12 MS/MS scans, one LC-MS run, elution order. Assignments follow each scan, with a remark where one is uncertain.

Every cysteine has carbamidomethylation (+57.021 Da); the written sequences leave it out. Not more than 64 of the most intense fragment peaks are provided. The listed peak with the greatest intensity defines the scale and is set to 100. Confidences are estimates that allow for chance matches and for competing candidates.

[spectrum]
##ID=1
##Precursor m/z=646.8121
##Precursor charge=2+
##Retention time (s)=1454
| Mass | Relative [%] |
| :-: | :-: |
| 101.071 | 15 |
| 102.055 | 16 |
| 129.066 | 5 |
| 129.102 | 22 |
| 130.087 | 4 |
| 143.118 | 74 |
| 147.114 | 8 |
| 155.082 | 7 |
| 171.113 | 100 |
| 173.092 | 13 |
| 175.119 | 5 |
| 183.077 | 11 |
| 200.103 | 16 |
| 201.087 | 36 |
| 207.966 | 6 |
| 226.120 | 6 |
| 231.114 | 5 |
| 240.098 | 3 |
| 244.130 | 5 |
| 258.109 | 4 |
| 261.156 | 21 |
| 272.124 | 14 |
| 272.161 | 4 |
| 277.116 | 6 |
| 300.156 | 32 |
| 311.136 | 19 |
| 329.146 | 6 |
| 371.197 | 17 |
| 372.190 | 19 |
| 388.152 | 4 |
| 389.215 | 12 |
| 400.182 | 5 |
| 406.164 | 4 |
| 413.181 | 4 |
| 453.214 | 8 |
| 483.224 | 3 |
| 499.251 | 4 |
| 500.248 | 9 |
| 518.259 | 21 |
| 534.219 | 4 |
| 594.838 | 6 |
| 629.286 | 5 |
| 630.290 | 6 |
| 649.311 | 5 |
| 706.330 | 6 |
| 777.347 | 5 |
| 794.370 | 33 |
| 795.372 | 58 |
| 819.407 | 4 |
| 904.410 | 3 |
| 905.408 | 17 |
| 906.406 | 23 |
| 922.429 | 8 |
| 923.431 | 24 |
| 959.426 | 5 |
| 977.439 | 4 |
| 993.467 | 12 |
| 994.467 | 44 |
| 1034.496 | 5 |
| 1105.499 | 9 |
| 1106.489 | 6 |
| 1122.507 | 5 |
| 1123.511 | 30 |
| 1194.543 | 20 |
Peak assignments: 147.114 = y1 +K, 261.156 = y2 +N, 389.215 = y3 +Q, 518.259 = y4 +E, 794.370 = y6 +FE, 922.429 = y7 +Q, 993.467 = y8 +A, 1122.507 = y9 +E, 171.113 = b2 +VA, 300.156 = b3 +E, 371.197 = b4 +A, 499.251 = b5 +Q, 904.410 = b8 +FEE, 129.102 = y1-H2O, 130.087 = y1-NH3, 244.130 = y2-NH3, 372.190 = y3-NH3, 500.248 = y4-H2O, 777.347 = y6-NH3, 905.408 = y7-NH3, 629.286 = b6-NH3, 143.118 = a2, 272.161 = a3, 173.092 = internal-AE-CO, 183.077 = internal-AE-H2O, 200.103 = internal-AQ, 201.087 = internal-AE, 240.098 = internal-EQ-H2O, 258.109 = internal-EQ, 272.124 = internal-AEA, 277.116 = internal-FE, 311.136 = internal-EAQ-H2O, 329.146 = internal-EAQ, 388.152 = internal-FEE-H2O, 400.182 = internal-AEAQ, 406.164 = internal-FEE, 534.219 = internal-QFEE, 101.071 = Q immonium, 102.055 = E immonium
Candidates:
- VAEAQFEEQNK, 99%
PTMs: none | Precursor mass error: +4.0 ppm

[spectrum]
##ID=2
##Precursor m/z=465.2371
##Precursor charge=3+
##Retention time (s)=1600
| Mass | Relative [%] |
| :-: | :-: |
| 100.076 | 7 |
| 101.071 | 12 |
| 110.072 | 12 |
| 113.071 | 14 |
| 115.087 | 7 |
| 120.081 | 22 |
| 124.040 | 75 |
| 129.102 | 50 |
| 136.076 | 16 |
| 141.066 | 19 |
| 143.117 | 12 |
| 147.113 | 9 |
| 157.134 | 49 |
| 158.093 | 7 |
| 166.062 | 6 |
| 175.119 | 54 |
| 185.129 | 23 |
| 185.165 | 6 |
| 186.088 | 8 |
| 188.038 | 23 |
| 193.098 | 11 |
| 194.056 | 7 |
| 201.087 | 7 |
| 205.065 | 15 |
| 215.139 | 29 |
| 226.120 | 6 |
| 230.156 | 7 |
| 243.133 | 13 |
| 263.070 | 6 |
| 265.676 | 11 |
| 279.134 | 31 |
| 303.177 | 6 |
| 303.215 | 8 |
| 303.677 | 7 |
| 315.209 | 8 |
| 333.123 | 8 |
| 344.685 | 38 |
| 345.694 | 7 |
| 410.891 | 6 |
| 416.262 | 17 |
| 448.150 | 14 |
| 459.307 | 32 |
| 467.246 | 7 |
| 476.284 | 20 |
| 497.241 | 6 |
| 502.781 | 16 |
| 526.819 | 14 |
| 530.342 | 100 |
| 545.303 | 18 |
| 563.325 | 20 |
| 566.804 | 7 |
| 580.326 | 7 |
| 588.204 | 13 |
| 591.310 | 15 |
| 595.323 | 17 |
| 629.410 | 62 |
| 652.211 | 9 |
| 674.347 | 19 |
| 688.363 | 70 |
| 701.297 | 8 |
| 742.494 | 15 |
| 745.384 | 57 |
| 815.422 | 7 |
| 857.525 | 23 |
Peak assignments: 175.119 = y1 +R, 303.215 = y2 +K, 459.307 = y4 +GV, 230.156 = y4 2+, 530.342 = y5 +A, 265.676 = y5 2+, 629.410 = y6 +V, 315.209 = y6 2+, 742.494 = y7 +L, 857.525 = y8 +D, 502.781 = y9 2+ +M(+15.99), 595.323 = y12 2+ +GGA, 205.065 = b2 +GM(+15.99), 652.211 = b7, 158.093 = y1-NH3, 563.325 = y12-CH4SO 2+, 141.066 = b2-CH4SO, 701.297 = b8-CH4SO, 186.088 = internal-GGA, 333.123 = internal-M(+15.99)GGA
Candidates:
- GM(+15.99)GGAM(+15.99)DLVAGVKR, 99%
PTMs: oxidation on M2 and oxidation on M6 | Precursor mass error: +2.9 ppm

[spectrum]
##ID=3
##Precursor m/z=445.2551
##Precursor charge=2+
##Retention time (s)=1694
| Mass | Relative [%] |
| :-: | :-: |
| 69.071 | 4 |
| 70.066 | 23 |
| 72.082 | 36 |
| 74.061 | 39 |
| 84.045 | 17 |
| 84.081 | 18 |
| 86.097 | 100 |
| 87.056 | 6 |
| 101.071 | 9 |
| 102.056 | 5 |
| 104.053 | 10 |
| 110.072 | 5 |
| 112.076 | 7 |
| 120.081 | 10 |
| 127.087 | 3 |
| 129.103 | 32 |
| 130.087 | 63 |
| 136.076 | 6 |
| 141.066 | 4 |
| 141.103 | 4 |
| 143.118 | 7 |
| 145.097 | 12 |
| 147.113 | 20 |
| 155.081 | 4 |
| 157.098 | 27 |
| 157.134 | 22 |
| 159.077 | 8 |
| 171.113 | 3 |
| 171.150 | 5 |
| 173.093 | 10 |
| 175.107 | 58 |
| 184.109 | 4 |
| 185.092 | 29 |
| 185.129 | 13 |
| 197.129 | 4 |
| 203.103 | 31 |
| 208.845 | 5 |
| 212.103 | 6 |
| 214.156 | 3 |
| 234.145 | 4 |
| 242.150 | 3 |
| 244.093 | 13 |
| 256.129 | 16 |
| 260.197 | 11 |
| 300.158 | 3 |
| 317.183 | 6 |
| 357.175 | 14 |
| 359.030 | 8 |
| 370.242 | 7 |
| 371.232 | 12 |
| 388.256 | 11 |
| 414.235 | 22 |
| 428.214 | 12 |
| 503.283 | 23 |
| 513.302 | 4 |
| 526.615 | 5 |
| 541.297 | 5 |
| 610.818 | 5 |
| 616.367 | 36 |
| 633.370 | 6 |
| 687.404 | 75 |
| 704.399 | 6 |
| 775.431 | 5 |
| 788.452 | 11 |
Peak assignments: 147.113 = y1 +K, 260.197 = y2 +L, 388.256 = y3 +Q, 503.283 = y4 +D, 616.367 = y5 +L, 687.404 = y6 +A, 788.452 = y7 +T, 203.103 = b2 +TT, 129.103 = y1-H2O, 130.087 = y1-NH3, 370.242 = y3-H2O, 371.232 = y3-NH3, 185.092 = b2-H2O, 256.129 = b3-H2O, 74.061 = a1, 175.107 = a2, 145.097 = internal-TA-CO, 155.081 = internal-TA-H2O, 157.134 = internal-AL-CO, 173.093 = internal-TA, 185.129 = internal-AL, 214.156 = internal-QL-CO, 242.150 = internal-QL, 244.093 = internal-DQ, 300.158 = internal-ALD, 357.175 = internal-LDQ, 428.214 = internal-ALDQ, 84.045 = Q-NH3 immonium, 84.081 = K-NH3 immonium, 86.097 = L/I immonium, 101.071 = Q immonium
Candidates:
- TTALDQLK, 99%
PTMs: none | Precursor mass error: +4.5 ppm

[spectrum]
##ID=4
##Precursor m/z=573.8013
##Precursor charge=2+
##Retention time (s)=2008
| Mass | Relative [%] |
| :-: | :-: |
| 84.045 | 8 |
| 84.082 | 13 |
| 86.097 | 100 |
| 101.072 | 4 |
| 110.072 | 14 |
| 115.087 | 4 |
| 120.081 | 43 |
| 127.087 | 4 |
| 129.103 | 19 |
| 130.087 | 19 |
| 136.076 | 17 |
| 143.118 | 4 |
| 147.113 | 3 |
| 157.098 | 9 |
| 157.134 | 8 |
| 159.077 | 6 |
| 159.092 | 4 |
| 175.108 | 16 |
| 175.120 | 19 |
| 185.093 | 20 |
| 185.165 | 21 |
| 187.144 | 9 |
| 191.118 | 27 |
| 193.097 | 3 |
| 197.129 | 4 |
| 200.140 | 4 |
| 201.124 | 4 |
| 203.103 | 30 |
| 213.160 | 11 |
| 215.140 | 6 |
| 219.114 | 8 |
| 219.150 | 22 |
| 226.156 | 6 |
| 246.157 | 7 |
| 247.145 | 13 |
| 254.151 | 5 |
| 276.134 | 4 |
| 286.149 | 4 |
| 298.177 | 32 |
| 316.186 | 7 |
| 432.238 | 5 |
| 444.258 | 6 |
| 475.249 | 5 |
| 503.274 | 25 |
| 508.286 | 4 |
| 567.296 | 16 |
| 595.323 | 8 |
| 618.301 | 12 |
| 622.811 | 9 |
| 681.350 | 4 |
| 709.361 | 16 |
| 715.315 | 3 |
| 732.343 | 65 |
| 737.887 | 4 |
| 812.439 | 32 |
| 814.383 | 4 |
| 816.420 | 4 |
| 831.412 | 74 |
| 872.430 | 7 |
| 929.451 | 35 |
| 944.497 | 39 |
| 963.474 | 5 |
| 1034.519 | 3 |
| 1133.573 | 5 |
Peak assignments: 175.120 = y1 +R, 246.157 = y2 +A, 432.238 = y3 +W, 503.274 = y4 +A, 618.301 = y5 +D, 732.343 = y6 +N, 831.412 = y7 +V, 944.497 = y8 +I, 203.103 = b2 +TT, 316.186 = b3 +I, 715.315 = y6-NH3, 814.383 = y7-NH3, 185.093 = b2-H2O, 298.177 = b3-H2O, 175.108 = a2, 185.165 = internal-IV-CO, 187.144 = internal-TI-CO, 197.129 = internal-TI-H2O, 213.160 = internal-IV, 215.140 = internal-TI, 86.097 = L/I immonium, 159.092 = W immonium
Candidates:
- TTIVNDAWAR, 99%
PTMs: none | Precursor mass error: +4.5 ppm

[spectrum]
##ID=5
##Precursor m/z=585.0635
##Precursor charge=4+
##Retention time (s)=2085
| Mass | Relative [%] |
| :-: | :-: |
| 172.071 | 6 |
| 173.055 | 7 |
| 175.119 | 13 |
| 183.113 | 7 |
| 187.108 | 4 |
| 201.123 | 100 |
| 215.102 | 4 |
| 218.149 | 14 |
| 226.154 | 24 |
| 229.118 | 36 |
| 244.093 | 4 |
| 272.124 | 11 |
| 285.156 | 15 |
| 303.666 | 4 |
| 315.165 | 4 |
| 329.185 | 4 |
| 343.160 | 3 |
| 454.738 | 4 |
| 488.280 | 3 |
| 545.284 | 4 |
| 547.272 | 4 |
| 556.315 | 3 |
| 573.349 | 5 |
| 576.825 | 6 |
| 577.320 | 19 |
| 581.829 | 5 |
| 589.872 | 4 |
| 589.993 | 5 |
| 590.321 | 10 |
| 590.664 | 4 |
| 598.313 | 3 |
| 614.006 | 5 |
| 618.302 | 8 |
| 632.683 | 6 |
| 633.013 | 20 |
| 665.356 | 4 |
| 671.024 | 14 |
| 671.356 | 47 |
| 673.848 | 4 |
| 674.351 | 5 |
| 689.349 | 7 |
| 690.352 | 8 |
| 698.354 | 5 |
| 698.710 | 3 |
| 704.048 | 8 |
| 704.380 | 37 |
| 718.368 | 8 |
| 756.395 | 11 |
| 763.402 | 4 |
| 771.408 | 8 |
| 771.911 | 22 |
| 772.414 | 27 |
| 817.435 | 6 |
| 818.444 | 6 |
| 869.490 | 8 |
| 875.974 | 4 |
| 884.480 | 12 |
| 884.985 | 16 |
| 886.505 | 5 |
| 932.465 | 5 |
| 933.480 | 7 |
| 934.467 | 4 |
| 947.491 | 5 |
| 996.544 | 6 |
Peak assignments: 218.149 = y2 +AK, 547.272 = y5 +AEE, 618.302 = y6 +A, 689.349 = y7 +A, 817.435 = y8 +K, 932.465 = y9 +D, 771.408 = y15 2+, 229.118 = b2 +DL, 329.185 = y3-H2O, 201.123 = a2, 244.093 = internal-DGA, 272.124 = internal-VDG, 315.165 = internal-KEG, 343.160 = internal-VDGA, 818.444 = y8 13C
Candidates:
- DLVDGAPKPVKEGVDKAAAEEAK, 90%
PTMs: none | Precursor mass error: +1.1 ppm

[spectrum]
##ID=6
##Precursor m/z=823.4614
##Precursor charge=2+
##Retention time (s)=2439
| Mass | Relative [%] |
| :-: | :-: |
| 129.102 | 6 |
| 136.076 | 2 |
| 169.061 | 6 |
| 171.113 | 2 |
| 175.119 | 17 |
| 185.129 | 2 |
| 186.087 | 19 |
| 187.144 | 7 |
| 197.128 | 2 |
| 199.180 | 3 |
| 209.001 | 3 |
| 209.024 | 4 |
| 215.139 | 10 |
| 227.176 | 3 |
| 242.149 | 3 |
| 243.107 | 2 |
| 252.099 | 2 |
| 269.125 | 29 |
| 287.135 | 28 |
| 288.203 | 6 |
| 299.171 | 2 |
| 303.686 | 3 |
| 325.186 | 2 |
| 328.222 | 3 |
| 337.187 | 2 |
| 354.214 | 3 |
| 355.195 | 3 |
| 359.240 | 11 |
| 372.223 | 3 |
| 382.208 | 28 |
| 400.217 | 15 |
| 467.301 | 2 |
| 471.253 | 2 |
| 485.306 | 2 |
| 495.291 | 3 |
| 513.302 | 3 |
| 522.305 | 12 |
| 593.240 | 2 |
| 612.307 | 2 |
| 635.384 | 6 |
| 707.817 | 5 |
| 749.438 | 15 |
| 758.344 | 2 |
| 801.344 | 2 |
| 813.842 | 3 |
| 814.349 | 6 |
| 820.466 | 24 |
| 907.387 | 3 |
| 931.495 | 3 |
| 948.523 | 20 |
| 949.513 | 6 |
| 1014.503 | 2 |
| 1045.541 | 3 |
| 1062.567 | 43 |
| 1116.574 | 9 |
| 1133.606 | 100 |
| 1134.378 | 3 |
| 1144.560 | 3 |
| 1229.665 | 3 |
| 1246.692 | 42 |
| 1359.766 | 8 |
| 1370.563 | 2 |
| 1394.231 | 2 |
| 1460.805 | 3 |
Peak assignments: 175.119 = y1 +R, 288.203 = y2 +I, 359.240 = y3 +A, 522.305 = y4 +Y, 635.384 = y5 +L, 749.438 = y6 +N, 820.466 = y7 +A, 948.523 = y8 +Q, 1062.567 = y9 +N, 1133.606 = y10 +A, 1246.692 = y11 +I, 1359.766 = y12 +L, 1460.805 = y13 +T, 186.087 = b2 +GQ, 287.135 = b3 +T, 400.217 = b4 +L, 513.302 = b5 +I, 931.495 = y8-NH3, 1045.541 = y9-NH3, 1116.574 = y10-NH3, 1229.665 = y11-NH3, 169.061 = b2-NH3, 269.125 = b3-H2O, 382.208 = b4-H2O, 495.291 = b5-H2O, 372.223 = a4, 485.306 = a5, 185.129 = internal-IA, 187.144 = internal-TL-CO, 197.128 = internal-TL-H2O, 199.180 = internal-LI-CO, 215.139 = internal-TL, 227.176 = internal-LI, 243.107 = internal-NQ, 299.171 = internal-IAN, 328.222 = internal-TLI, 136.076 = Y immonium
Candidates:
- GQTLIANQANLYAIR, 50%
- GQTIIANQANLYAIR, 50%

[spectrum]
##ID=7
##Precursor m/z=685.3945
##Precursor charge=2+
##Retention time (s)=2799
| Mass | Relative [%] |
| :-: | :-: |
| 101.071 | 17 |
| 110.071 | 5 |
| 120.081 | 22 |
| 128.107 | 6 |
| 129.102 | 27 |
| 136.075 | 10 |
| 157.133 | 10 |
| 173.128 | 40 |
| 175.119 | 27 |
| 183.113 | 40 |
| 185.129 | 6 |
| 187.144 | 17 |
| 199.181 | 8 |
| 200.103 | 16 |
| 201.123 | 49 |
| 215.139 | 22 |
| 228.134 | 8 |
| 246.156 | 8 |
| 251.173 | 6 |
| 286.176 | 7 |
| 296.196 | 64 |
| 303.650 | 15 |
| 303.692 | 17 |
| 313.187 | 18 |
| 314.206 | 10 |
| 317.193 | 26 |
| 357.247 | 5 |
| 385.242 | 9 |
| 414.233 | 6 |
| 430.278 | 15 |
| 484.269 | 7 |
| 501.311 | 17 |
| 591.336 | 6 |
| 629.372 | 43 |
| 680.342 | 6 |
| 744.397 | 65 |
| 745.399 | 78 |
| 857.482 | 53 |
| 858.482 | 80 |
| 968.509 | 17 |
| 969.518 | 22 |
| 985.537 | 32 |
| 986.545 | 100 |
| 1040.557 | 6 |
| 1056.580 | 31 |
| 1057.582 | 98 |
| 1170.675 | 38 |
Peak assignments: 175.119 = y1 +R, 246.156 = y2 +A, 317.193 = y3 +A, 430.278 = y4 +L, 501.311 = y5 +A, 629.372 = y6 +Q, 744.397 = y7 +D, 857.482 = y8 +I, 985.537 = y9 +Q, 1056.580 = y10 +A, 201.123 = b2 +VT, 314.206 = b3 +L, 385.242 = b4 +A, 968.509 = y9-NH3, 484.269 = y9-H2O 2+, 183.113 = b2-H2O, 296.196 = b3-H2O, 173.128 = a2, 357.247 = a4, 157.133 = internal-LA-CO, 185.129 = internal-LA, 187.144 = internal-TL-CO, 200.103 = internal-AQ, 215.139 = internal-TL, 286.176 = internal-TLA, 313.187 = internal-LAQ, 414.233 = internal-TLAQ, 101.071 = Q immonium
Candidates:
- VTLAQIDQALAAR, 99%
PTMs: none | Precursor mass error: +1.4 ppm

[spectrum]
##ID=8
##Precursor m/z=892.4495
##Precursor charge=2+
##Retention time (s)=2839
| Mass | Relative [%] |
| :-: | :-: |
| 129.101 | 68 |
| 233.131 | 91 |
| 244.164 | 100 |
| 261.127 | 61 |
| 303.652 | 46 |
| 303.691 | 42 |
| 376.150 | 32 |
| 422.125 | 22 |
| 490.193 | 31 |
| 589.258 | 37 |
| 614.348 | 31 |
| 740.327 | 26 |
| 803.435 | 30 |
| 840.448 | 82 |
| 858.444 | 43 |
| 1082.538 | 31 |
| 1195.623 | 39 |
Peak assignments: 244.164 = y2 +PK, 1082.538 = y9, 1195.623 = y10 +I, 261.127 = b2 +M(+15.99)L, 376.150 = b3 +D, 490.193 = b4 +N, 589.258 = b5 +V, 129.101 = y1-H2O, 233.131 = a2
Candidates:
- M(+15.99)LDNVIDINYYAVPK, 90%
PTMs: oxidation on M1 | Precursor mass error: -1.0 ppm

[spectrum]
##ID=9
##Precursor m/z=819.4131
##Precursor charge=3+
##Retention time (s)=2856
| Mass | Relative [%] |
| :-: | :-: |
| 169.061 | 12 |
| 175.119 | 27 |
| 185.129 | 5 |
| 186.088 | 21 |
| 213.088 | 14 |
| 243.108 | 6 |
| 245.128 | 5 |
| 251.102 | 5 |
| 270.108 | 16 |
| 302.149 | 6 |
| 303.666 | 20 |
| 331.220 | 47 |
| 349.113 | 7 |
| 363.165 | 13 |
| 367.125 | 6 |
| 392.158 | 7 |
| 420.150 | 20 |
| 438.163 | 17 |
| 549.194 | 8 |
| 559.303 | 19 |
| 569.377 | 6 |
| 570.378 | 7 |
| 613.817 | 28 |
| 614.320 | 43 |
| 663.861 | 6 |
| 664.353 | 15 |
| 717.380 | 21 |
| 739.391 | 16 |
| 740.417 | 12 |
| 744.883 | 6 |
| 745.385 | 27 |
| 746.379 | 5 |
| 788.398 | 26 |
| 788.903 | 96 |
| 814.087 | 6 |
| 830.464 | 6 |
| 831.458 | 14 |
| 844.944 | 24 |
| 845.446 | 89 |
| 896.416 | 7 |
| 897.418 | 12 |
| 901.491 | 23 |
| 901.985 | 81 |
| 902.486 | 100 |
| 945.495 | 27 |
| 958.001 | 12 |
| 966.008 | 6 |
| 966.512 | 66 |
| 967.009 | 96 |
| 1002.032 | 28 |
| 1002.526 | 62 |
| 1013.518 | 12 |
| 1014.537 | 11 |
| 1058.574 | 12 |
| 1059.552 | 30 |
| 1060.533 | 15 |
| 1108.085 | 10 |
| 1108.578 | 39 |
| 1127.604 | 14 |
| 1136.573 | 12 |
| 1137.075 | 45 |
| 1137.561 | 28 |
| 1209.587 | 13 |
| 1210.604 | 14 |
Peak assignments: 175.119 = y1 +R, 331.220 = y2 +R, 613.817 = y10 2+, 744.883 = y12 2+ +YV, 788.398 = y13 2+ +S, 844.944 = y14 2+ +L, 901.491 = y15 2+ +L, 966.008 = y16 2+ +E, 186.088 = b2 +AN, 243.108 = b3 +G, 169.061 = b2-NH3, 438.163 = b5-NH3
Candidates:
- ANGPDAELLSYVPFNEPVPDRR, 90%
PTMs: none | Precursor mass error: +1.7 ppm

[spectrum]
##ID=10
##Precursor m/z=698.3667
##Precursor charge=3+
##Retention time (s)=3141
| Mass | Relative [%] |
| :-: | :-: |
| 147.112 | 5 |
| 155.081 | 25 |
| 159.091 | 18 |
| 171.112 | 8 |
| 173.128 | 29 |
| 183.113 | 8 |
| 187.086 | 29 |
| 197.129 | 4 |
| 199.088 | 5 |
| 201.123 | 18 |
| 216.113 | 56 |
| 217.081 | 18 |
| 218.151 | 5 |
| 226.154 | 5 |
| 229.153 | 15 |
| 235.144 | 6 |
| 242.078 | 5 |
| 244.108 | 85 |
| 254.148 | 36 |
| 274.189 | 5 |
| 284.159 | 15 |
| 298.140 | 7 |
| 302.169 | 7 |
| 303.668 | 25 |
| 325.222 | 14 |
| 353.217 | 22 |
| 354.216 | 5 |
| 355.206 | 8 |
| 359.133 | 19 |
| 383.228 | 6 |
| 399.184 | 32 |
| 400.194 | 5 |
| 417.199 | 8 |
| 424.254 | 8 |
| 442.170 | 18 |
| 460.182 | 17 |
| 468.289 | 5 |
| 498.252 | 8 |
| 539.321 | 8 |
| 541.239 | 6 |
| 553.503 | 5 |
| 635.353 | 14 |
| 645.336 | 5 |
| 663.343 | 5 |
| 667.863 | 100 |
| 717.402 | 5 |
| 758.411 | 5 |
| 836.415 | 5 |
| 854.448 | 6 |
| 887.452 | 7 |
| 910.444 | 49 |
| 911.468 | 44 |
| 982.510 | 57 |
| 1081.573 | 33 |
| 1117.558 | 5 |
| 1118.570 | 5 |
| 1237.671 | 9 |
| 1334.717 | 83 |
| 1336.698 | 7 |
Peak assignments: 147.112 = y1 +K, 218.151 = y2 +A, 355.206 = y3 +H, 468.289 = y4 +L, 539.321 = y5 +A, 854.448 = y7 +WE, 911.468 = y8 +G, 982.510 = y9 +A, 1081.573 = y10 +V, 1237.671 = y12 +GV, 1334.717 = y13 +P, 667.863 = y13 2+, 717.402 = y14 2+ +V, 244.108 = b2 +GW, 359.133 = b3 +D, 460.182 = b4 +T, 201.123 = y2-NH3, 442.170 = b4-H2O, 541.239 = b5-H2O, 216.113 = a2, 155.081 = internal-PG, 171.112 = internal-VA, 197.129 = internal-VP, 217.081 = internal-DT, 254.148 = internal-VPG, 284.159 = internal-TVT-H2O, 302.169 = internal-TVT, 353.217 = internal-VPGV, 417.199 = internal-DTVT, 424.254 = internal-PGVVA, 159.091 = W immonium
Candidates:
- GWDTVTVPGVVAGWEALHAK, 99%
PTMs: none | Precursor mass error: +2.0 ppm

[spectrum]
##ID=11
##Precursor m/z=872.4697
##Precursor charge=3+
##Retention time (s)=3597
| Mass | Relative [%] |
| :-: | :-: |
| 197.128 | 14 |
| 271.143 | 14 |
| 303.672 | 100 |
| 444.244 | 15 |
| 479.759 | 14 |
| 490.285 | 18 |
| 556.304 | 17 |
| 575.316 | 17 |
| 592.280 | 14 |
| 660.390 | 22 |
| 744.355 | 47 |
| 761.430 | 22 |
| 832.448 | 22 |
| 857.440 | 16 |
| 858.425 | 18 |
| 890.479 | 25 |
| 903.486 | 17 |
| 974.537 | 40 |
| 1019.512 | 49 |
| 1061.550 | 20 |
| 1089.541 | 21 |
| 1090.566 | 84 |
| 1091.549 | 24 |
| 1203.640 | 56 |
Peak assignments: 490.285 = y4, 660.390 = y6 +GL, 761.430 = y7 +T, 890.479 = y8 +E, 1019.512 = y9 +E, 1090.566 = y10 +A, 1203.640 = y11 +I, 744.355 = b7, 857.440 = b8 +I
Candidates:
- AMLEDIAILTGGQVIAEETGLTLEK, 90%
PTMs: none | Precursor mass error: +3.7 ppm

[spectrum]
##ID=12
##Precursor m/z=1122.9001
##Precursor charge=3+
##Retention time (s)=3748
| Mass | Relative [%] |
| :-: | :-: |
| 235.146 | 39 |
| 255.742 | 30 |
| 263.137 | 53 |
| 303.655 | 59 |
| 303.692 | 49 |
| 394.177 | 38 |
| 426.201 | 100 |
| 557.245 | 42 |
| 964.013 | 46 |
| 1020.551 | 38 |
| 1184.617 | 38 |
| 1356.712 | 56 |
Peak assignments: 964.013 = y19 2+, 1020.551 = y20 2+ +I, 1184.617 = y23 2+ +DNV, 263.137 = b2 +YV, 426.201 = b3 +Y, 557.245 = b4 +M, 235.146 = a2, 394.177 = internal-VYM
Candidates:
- YVYMVTNQDNVISGQAGGELDLKAQVGDLIR, 60%

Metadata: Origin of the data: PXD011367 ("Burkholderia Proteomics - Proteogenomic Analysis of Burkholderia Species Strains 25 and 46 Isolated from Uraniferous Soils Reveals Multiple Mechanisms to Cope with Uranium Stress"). The sample is from Burkholderia sp. H5.7(2011). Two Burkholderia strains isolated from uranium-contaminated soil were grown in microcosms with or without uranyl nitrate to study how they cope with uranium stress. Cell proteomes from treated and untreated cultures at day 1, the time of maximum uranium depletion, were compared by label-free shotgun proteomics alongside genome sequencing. Proteins were proteolysed with trypsin. Measurements were performed with Q Exactive as the instrument.